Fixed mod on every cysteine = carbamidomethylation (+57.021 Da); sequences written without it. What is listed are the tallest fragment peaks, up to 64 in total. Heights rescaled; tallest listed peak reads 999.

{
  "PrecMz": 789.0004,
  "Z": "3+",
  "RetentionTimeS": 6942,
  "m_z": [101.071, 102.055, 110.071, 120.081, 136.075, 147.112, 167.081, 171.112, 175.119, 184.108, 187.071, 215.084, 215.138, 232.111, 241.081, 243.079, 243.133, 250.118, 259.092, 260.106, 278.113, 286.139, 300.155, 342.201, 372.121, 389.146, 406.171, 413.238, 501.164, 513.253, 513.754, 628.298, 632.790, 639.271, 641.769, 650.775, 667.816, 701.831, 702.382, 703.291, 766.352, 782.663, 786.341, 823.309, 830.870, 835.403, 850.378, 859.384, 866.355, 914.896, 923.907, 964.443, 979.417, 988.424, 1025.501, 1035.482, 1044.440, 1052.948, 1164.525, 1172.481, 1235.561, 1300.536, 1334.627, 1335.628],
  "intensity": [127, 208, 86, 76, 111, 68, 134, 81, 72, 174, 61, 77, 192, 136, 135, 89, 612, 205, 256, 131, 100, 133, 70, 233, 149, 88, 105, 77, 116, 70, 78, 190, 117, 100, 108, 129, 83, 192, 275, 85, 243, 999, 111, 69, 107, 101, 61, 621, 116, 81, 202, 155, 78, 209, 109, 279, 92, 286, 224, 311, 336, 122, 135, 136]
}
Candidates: {"QMEEEGEEFTEGEHPETLSR picked at isotope +1": "fairly confident"}
Calculated mass: 2362.9859 Da | Species: Homo sapiens
Identified fragments: 175.119 [y1], 702.382 [y6], 1025.501 [y9], 513.253 [y9(2+)], 628.298 [y11(2+)], 701.831 [y12(2+)], 766.352 [y13(2+)], 830.870 [y14(2+)], 859.384 [y15(2+)], 923.907 [y16(2+)], 988.424 [y17(2+)], 1052.948 [y18(2+)], 260.106 [b2], 389.146 [b3], 850.378 [y15-H2O(2+)], 914.896 [y16-H2O(2+)], 979.417 [y17-H2O(2+)], 1044.440 [y18-NH3(2+)], 243.079 [b2-NH3], 372.121 [b3-NH3], 501.164 [b4-NH3], 101.071 [a1], 232.111 [a2], 782.663 [precursor-H2O(3+)], 187.071 [int. EG], 215.138 [int. TL], 241.081 [int. EE-H2O], 259.092 [int. EE], 102.055 [Imm-E], 110.071 [Imm-H], 120.081 [Imm-F], 513.754 [y9(2+) M+1]

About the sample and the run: The sample analysed here came from Homo sapiens. The protease here was trypsin. The fragments were produced by HCD.